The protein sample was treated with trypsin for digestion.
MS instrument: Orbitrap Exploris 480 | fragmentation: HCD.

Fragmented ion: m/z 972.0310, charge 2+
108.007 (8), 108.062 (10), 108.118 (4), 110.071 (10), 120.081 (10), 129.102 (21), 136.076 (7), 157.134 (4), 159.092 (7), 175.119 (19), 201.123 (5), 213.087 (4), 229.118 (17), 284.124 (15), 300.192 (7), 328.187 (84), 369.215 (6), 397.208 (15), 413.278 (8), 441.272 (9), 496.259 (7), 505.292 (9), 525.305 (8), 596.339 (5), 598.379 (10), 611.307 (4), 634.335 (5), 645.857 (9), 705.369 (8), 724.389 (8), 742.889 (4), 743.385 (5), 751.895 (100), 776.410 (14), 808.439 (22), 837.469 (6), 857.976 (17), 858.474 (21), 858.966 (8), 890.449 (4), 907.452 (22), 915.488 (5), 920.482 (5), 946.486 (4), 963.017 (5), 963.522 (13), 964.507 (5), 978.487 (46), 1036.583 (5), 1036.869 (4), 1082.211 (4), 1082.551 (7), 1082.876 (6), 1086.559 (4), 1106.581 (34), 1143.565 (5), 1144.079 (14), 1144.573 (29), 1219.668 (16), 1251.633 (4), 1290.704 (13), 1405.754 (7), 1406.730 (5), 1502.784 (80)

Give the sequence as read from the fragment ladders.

With m/z 972.0310 and charge 2+, the precursor has a neutral mass of 1942.047 Da.

y ions: C-terminus first, starting mass water plus a proton (19.018):
y1 175.119: +156.101 = R
y? 505.292: +330.173 = a gap that this step does not resolve
y? 634.335: +129.043 = E
y? 705.369: +71.034 = A
y? 776.410: +71.041 = A
y? 907.452: +131.042 = M
y? 978.487: +71.035 = A
y? 1106.581: +128.094 = K
y? 1219.668: +113.087 = L/I
y? 1290.704: +71.036 = A
y? 1502.784: +212.080 = a gap consistent with D + P
Gap from the last y ion to MH+: 440.27 = a gap that this step does not resolve

b series, N-terminal residue first, counted from a proton (1.007):
b2 229.118: +228.111 = a gap consistent with D + L/I, or E + V, or M + P
b3 328.187: +99.069 = V
b4 441.272: +113.085 = L/I
b? 724.389: +283.117 = a gap consistent with P + W
b? 837.469: +113.080 = L/I

That gives <gap 228.111>VL<gap 212.080>ALKAMAAE<gap 330.173>R; these steps do not settle the rest. L is written for L/I.

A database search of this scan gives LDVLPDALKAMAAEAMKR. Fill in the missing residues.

228.111 = LD (calculated 228.111)
212.080 = PD (calculated 212.080)
330.173 = AMK (calculated 330.173)
Total: 1942.038 Da calculated, 1942.047 Da from the precursor.

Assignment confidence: 0.99
Peak assignments:
751.895  y14^2
328.187  b3
1502.784  y14
978.487  y9
1106.581  y10
808.439  y15^2
907.452  y8
858.474  y16^2 isotope
175.119  y1
857.976  y16^2
229.118  b2
1219.668  y11
284.124  internal PDA
397.208  internal LPDA
776.410  y7
1290.704  y12
963.522  parent-NH3^2
505.292  y4
441.272  b4
645.857  y12^2
705.369  y6
413.278  a4
724.389  b7
525.305  internal PDALK
300.192  a3
837.469  b8
915.488  y17^2
743.385  y14-NH3^2
596.339  internal PDALKA
963.017  parent-H2O^2
201.123  a2
634.335  y5
213.087  internal PD
742.889  y14-H2O^2